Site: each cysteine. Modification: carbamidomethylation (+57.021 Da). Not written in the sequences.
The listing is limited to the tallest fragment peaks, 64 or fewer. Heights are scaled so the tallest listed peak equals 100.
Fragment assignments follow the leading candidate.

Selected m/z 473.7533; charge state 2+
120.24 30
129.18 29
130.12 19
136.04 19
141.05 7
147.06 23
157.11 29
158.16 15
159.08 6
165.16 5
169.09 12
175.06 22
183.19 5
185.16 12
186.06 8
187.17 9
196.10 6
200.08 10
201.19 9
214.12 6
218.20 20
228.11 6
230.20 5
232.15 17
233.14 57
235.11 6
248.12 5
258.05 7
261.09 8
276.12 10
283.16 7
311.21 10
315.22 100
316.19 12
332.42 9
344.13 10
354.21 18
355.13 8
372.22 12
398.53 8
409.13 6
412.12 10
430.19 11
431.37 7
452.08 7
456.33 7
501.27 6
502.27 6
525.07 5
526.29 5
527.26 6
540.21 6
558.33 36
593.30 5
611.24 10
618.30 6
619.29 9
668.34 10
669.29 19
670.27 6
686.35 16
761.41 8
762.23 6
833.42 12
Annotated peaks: y1-H2O (129.18), y1 (147.06), y2-H2O (200.08), y2 (218.20), a2 (233.14), b2 (261.09), y3 (315.22), b3-NH3 (372.22), y4 (430.19), y5 (501.27), y6-H2O (540.21), y6 (558.33), y7-H2O (668.34), y7-NH3 (669.29), y7-NH3 isotope (670.27), y7 (686.35), y8 (833.42)
Interpretation: LFQGADPAK [99%]
Chemical formula: C43H67N11O13
Error: +0.1 ppm
Matched intensity: 45%
Bond coverage: 8 of 8
From protein: Acetoacetyl-CoA synthase (MSMEG_6024, A0R511)
Precursor neutral mass: 945.492 Da
Order not fixed by the main ion series: none

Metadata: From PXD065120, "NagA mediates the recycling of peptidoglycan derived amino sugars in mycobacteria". This one is from Mycolicibacterium smegmatis. Sample conditions: material: whole cells; medium: Middlebrook 7H9; time: mid-exponential phase (OD600 0.8); genotype: nagA deletion mutant. The protease here was trypsin. The data come from Orbitrap Fusion. Expect fragment mass errors of up to 0.5 m/z.